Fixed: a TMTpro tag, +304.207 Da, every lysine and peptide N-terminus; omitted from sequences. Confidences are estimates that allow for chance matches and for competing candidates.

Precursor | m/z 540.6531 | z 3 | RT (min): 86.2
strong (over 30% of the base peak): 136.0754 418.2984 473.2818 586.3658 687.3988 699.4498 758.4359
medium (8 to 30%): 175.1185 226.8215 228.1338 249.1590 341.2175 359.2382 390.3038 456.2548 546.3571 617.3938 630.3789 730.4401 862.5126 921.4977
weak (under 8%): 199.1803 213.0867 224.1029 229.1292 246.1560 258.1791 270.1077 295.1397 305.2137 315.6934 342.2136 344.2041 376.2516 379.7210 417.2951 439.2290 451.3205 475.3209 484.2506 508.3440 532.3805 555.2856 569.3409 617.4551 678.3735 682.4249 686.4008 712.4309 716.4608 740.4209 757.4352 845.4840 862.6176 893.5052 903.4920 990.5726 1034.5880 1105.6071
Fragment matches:
ion	m/z
y5+	586.3658
b1+	418.2984
b5+	758.4359
imm(Y)	136.0754
y6+	699.4498
b4+	687.3988
y4+	473.2818
y7+	862.5126
b6+	921.4977
y1+	175.1185
a5+	730.4401
b3+	630.3789
a1+	390.3038
int. LN	228.1338
int. LLN	341.2175
y4-NH3+	456.2548
y3+	359.2382
y2+	246.1560
int. PD	213.0867
b5-H2O+	740.4209
intact tag	305.2137
int. PDG	270.1077
a6+	893.5052
y3-NH3+	342.2136
y5-NH3+	569.3409
y2-NH3+	229.1292
y9+	990.5726
b6-H2O+	903.4920
y6-NH3+	682.4249
y7-NH3+	845.4840
b7+	1034.5880
y10+	1105.6071
Interpretation: LPDGAYLLNLAR (confidence 99%)
PTMs: only the fixed ones
Error: +0.5 ppm
Explained intensity: 83%
Backbone bonds with an ion: 11 of 11
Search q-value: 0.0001
Observed mass: 1618.937 Da

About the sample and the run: Proteolysis was carried out with trypsin. Source instrument: Orbitrap Fusion Lumos.